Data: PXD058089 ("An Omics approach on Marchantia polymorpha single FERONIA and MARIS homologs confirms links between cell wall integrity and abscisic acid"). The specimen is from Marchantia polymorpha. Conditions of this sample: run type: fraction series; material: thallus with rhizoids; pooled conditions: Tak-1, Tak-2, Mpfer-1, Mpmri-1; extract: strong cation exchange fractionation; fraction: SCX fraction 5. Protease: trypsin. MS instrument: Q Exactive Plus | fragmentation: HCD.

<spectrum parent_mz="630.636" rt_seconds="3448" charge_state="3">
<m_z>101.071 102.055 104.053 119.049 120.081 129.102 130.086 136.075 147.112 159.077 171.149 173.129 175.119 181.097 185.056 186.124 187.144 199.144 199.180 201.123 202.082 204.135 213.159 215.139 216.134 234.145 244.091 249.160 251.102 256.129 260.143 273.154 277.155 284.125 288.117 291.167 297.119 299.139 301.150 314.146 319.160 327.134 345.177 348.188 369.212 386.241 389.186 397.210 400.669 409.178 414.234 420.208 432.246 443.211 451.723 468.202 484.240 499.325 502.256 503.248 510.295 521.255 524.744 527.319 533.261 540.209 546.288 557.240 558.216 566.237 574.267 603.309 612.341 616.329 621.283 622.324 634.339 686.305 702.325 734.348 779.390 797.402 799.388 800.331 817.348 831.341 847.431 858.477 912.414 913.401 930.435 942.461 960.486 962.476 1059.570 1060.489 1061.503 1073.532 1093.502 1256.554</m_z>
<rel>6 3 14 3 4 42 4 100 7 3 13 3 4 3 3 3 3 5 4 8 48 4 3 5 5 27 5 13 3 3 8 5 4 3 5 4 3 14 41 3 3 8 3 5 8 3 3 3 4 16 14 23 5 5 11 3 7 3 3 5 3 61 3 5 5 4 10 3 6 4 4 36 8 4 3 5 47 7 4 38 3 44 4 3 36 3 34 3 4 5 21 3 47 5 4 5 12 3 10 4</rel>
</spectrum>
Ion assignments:
147.11  y(1)
234.15  y(2)
420.21  y(4)
521.26  y(5)
634.34  y(6)
797.40  y(7)
260.14  b(2)
389.19  b(3)
574.27  b(5)
702.33  b(6)
817.35  b(7)
409.18  b(7)++
930.44  b(8)
1093.50  b(9)
1256.55  b(10)
129.10  y(1)-H2O
130.09  y(1)-NH3
216.13  y(2)-H2O
345.18  y(3)-H2O
503.25  y(5)-H2O
616.33  y(6)-H2O
779.39  y(7)-H2O
942.46  y(8)-H2O
557.24  b(5)-NH3
800.33  b(7)-NH3
400.67  b(7)-NH3++
912.41  b(8)-H2O
913.40  b(8)-NH3
159.08  int(TG)
187.14  int(IT-CO)
215.14  int(IT)
244.09  int(QD)
249.16  int(IY-CO)
277.16  int(IY)
288.12  int(TGE)
299.14  int(YY-CO)
314.15  int(GQQ)
327.13  int(YY)
101.07  imm(Q)
102.06  imm(E)
104.05  imm(M)
136.08  imm(Y)
Interpretation: MKEGQQDIYYITGESK
Reliability: 0.99
Close rivals: none close
Mods: none
Chemical formula: C82H128N20O29S
Bonds covered: 12 of 15
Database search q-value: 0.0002
Protein match: Histidine kinase/HSP90-like ATPase domain-containing protein (AXG93_4689s1050, A0A176WK91)
Protein positions: 459-474
Species: Marchantia polymorpha